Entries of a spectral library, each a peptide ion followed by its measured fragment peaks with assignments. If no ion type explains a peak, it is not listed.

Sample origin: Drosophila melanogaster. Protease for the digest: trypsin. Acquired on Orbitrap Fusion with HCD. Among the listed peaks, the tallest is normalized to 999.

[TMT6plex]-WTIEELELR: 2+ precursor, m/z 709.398
112.09	85	R-NH3 immonium
158.09	247	y1-NH3
159.09	34	W immonium
175.12	899	y1
187.14	62	int. TI-CO
197.13	52	int. TI-H2O
215.14	138	int. TI
225.12	37	int. IE-H2O
230.17	999	intact tag
243.13	160	int. IE
259.09	101	int. EE
271.18	226	y2-NH3
288.20	987	y2
344.18	47	int. TIE
354.17	58	int. IEE-H2O
372.18	122	int. IEE
388.25	206	a1
400.22	40	y3-NH3
416.25	304	b1
417.24	51	y3
473.22	81	int. TIEE
489.30	54	a2
499.29	45	b2-H2O
501.22	37	int. EELE
517.30	357	b2
530.33	284	y4
602.39	70	a3
612.37	44	b3-H2O
630.38	305	b3
659.37	253	y5
700.39	67	p-H2O^2+
731.43	70	a4
759.42	507	b4
788.41	139	y6
860.47	173	a5
888.46	970	b5
901.50	206	y7
973.55	81	a6
1001.55	358	b6
1002.54	492	y8
1102.59	66	a7
1130.59	365	b7
Estimated confidence: firm, 99%

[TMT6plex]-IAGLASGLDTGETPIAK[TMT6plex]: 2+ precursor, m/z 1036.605
230.17	999	intact tag
315.26	266	a1
343.25	720	b1
376.28	465	y1
414.29	191	b2
447.31	301	y2
471.31	340	b3
542.39	98	y3-H2O
556.40	159	a4
584.40	304	b4
655.43	224	b5
657.45	576	y4
714.47	87	a6
742.46	170	b6
758.50	198	y5
799.49	166	b7
944.56	118	y7
1027.60	377	b9
1045.61	127	y8
1160.64	119	y9
1415.75	121	b13
1729.94	149	y16
Estimated confidence: firm, 99%

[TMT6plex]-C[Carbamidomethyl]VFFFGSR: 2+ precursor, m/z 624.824
120.08	999	F immonium
158.09	285	y1-NH3
175.12	460	y1
230.17	538	intact tag
362.21	201	a1
390.20	505	b1
449.21	189	y4-NH3
461.27	219	a2
489.27	386	b2
636.34	781	b3
760.38	310	y6
783.40	489	b4
Estimated confidence: good, 95%

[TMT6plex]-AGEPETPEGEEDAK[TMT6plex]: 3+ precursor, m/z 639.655
159.08	76	int. GE-CO
169.06	25	int. GE-H2O
171.11	23	int. TP-CO
181.10	20	int. TP-H2O
187.07	100	int. GE
199.11	409	int. TP
227.07	21	int. ED-H2O
227.10	385	int. EP
230.17	400	intact tag
245.08	20	int. ED
273.21	70	a1
284.12	189	int. GEP
298.10	43	int. EGE-H2O
301.21	108	b1
310.14	49	int. PET-H2O
316.11	33	int. EGE
328.15	41	int. PET
358.23	124	b2
376.28	371	y1
385.17	56	int. TPEG
413.17	77	int. GEPE
447.31	605	y2
459.28	295	a3
469.26	42	b3-H2O
487.27	999	b3
544.33	25	y3-H2O
552.27	28	y8^2+
562.34	352	y3
584.32	118	b4
657.24	22	int. PEGEED
673.37	61	y4-H2O
685.37	290	a5
691.38	237	y4
713.37	630	b5
786.42	255	a6
796.40	162	b6-H2O
802.41	21	y5-H2O
814.41	263	b6
820.42	75	y5
859.44	34	y6-H2O
877.45	268	y6
988.48	68	y7-H2O
1006.49	104	y7
1012.51	27	a8
1040.51	24	b8
1103.54	70	y8
Estimated confidence: firm, 99%

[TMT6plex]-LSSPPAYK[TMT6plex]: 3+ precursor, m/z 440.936
136.08	332	Y immonium
230.17	843	intact tag
315.26	100	a1
343.25	194	b1
376.28	594	y1
430.29	433	b2
489.32	365	a3
499.31	306	b3-H2O
517.32	999	b3
539.34	546	y2
610.38	367	y3
707.43	336	y4
Estimated confidence: firm, 99%

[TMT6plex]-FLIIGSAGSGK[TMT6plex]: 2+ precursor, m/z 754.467
120.08	417	F immonium
230.17	999	intact tag
349.24	245	a1
376.27	356	y1
377.24	300	b1
433.30	133	y2
490.32	592	b2
575.41	203	a3
603.41	443	b3
716.49	228	b4
792.44	251	y7
905.52	436	y8
Estimated confidence: firm, 99%